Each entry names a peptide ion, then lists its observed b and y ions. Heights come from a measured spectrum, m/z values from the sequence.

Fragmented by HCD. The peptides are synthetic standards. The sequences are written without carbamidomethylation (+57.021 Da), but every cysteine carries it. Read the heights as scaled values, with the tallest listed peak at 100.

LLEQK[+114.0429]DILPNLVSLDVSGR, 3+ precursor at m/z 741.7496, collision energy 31
175.119 2 y1
227.175 16 b2
232.140 2 y2
319.172 6 y3
356.218 4 b3
416.730 1 y8++
418.241 14 y4
477.766 2 b7++
484.277 3 b4
533.268 22 y5
578.820 36 y11++
582.835 1 b9++
635.362 5 y12++
639.856 9 b10++
646.352 19 y6
696.398 8 b11++
726.414 5 b5
733.384 100 y7
832.452 49 y8
841.441 13 b6
870.486 2 y15++
934.515 1 y16++
945.536 12 y9
954.525 15 b7
999.037 2 y17++
1059.579 9 y10
1067.609 25 b8
1156.632 29 y11
1269.716 2 y12
1278.705 3 b10
1391.789 1 b11

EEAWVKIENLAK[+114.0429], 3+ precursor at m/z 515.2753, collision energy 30
166.600 1 y2++
223.142 2 y3++
259.092 25 b2
261.156 100 y1
330.130 8 b3
332.193 75 y2
445.277 14 y3
465.274 10 y7++
514.809 20 y8++
516.209 3 b4
559.320 9 y4
607.848 8 y9++
642.335 4 b11++
688.362 5 y5
801.446 7 y6
856.456 1 b7
929.541 7 y7
985.499 2 b8
1028.610 5 y8
1099.542 4 b9

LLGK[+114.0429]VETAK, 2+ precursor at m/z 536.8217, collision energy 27
147.113 5 y1
218.150 3 y2
227.175 22 b2
284.197 2 b3
319.198 5 y3
395.227 3 y6++
423.738 18 y7++
448.240 7 y4
480.280 26 y8++
526.335 4 b4
547.309 11 y5
625.403 3 b5
754.446 3 b6
789.446 6 y6
846.468 100 y7
926.531 3 b8
959.552 12 y8

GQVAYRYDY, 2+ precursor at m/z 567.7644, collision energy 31
182.081 9 y1
186.087 100 b2
285.156 21 b3
297.108 3 y2
356.193 4 b4
425.690 1 y6++
475.224 1 y7++
616.273 13 y4
675.357 4 b6
779.336 36 y5
838.421 2 b7
850.373 90 y6
949.441 68 y7
953.448 6 b8